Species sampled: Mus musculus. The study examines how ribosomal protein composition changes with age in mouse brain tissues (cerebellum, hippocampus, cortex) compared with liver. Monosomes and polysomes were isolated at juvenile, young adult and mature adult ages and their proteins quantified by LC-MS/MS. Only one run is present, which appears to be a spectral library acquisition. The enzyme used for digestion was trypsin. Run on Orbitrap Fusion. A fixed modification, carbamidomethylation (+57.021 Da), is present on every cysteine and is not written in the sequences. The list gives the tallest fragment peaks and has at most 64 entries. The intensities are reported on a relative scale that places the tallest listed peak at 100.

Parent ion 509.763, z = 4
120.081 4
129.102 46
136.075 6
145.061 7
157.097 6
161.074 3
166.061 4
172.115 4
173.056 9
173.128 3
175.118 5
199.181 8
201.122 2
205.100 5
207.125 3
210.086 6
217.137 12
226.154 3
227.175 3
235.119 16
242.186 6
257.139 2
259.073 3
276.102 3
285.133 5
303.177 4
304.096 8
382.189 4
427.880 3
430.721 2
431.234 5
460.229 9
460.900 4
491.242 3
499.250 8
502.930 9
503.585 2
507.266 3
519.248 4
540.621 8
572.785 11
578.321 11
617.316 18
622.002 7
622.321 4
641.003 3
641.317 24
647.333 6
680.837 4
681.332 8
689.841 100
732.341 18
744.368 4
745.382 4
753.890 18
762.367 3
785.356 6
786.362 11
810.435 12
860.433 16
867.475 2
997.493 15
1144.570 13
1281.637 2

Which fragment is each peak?
y1 +R (175.118), y2 +Q (303.177), y3 +Q (431.234), y4 +W (617.316), y5 +D (732.341), y6 +K (860.433), y6^2+ (430.721), y7 +H (997.493), y7^2+ (499.250), y8 +F (1144.570), y8^2+ (572.785), y8^3+ (382.189), y9 +H (1281.637), y9^2+ (641.317), y9^3+ (427.880), y10^2+ +P (689.841), y10^3+ (460.229), y11^2+ +K (753.890), y11^3+ (502.930), y12^2+ +L (810.435), y12^3+ (540.621), y13^3+ +I (578.321), y14^3+ +M (622.002), y15^3+ +G (641.003), b2 +N(deam)G (173.056), b3 +M (304.096), y10-H2O^2+ (680.837), y10-NH3^2+ (681.332), y11-NH3^2+ (745.382), a2 (145.061), a3 (276.102), int. IL-CO (199.181), int. PH-CO (207.125), int. KP (226.154), int. IL (227.175), int. PH (235.119), int. LK (242.186), int. HF-CO (257.139), int. HF (285.133), int. PHFH (519.248), int. PHFHKD (762.367), immonium F (120.081)

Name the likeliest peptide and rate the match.
N(deam)GMILKPHFHKDWQQR
Estimated probability: 0.95
Other possibilities: none close

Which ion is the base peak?
The ion y10^2+ gives the peak at m/z 689.841; it corresponds to the last 10 residues (PHFHKDWQQR), charge 2+.

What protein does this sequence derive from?
Large ribosomal subunit protein eL13 (Rpl13, P47963), residues 6 to 21.